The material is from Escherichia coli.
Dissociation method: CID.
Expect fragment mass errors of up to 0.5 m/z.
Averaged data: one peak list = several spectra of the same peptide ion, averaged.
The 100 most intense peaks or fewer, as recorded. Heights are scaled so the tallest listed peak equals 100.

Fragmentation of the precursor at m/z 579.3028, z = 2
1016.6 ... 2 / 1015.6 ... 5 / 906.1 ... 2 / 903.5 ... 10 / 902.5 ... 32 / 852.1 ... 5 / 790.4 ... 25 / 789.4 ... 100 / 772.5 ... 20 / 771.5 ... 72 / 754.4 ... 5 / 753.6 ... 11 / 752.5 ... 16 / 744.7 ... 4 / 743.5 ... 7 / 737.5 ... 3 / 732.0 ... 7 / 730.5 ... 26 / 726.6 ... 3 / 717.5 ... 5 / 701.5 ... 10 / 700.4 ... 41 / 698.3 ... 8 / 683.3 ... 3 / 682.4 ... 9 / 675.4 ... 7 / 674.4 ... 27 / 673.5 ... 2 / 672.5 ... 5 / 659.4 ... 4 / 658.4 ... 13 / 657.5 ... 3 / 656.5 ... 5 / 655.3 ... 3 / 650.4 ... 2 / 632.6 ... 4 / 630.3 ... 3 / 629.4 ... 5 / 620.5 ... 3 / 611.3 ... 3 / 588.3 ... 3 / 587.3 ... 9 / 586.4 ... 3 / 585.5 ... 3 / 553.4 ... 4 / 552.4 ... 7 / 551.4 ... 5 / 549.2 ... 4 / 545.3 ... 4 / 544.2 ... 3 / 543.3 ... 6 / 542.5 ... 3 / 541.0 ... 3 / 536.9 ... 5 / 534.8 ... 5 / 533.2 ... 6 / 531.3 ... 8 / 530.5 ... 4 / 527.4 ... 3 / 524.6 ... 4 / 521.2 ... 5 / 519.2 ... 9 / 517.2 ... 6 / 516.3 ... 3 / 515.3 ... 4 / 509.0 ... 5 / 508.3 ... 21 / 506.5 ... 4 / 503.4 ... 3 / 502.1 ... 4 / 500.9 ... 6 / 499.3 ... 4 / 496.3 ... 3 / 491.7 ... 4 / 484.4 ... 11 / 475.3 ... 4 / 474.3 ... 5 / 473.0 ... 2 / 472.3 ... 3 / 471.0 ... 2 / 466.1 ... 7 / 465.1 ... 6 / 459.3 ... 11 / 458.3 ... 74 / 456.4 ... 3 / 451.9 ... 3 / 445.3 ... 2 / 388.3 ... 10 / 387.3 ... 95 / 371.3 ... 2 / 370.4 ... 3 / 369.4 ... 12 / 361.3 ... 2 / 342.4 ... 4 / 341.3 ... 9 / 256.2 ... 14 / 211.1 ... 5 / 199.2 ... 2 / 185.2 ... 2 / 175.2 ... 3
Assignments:
175.2	y1 +R
387.3	y3 +PD
458.3	y4 +A
674.4	y6 +CL
789.4	y7 +D
902.5	y8 +I
1015.6	y9 +L
508.3	y9(2+)
256.2	b3 +AAL
369.4	b4 +I
484.4	b5 +D
587.3	b6 +C
700.4	b7 +L
771.5	b8 +A
682.4	b7-H2O
341.3	a4
370.4	b4 iso1
388.3	y3 iso1
459.3	y4 iso1
588.3	b6 iso1
675.4	y6 iso1
683.3	b7-H2O iso1
701.5	b7 iso1
772.5	b8 iso1
790.4	y7 iso1
903.5	y8 iso1
1016.6	y9 iso1
Candidates, best first:
* AALIDCLAPDR (prob. 99%)
Chemical formula: C49H84N14O16S
Source protein: Outer membrane protein A (ompA, P0A910)